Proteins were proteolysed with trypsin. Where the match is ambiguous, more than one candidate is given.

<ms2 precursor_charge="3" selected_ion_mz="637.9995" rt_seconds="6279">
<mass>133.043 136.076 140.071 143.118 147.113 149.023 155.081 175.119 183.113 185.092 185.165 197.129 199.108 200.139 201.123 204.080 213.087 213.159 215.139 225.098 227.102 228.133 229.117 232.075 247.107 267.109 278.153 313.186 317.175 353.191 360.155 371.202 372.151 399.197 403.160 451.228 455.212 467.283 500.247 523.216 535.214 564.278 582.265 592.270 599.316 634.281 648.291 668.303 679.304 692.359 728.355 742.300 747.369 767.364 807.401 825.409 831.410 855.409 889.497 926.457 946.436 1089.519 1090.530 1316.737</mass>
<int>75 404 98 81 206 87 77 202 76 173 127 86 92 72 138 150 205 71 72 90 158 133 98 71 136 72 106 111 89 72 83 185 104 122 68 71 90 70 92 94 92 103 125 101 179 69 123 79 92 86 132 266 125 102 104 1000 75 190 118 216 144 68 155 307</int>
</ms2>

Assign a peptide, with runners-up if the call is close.
1. IDQQYVLNIPEVEHSK, 99%

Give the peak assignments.
147.113 = y1 | 371.202 = y3 | 500.247 = y4 | 599.316 = y5 | 728.355 = y6 | 825.409 = y7 | 229.117 = b2 | 648.291 = b5 | 747.369 = b6 | 353.191 = y3-H2O | 807.401 = y7-H2O | 831.410 = b14-NH3^2+ | 201.123 = a2 | 372.151 = internal DQQ | 455.212 = internal PEVE | 535.214 = internal DQQY | 592.270 = internal PEVEH | 679.304 = internal PEVEHS | 136.076 = Imm-Y

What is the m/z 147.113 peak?
The annotation at m/z 147.113 is y1, which stands for the last residue (K), charge 1+.

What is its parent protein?
Caprin-1 (G4VEP8), residues 353 to 368.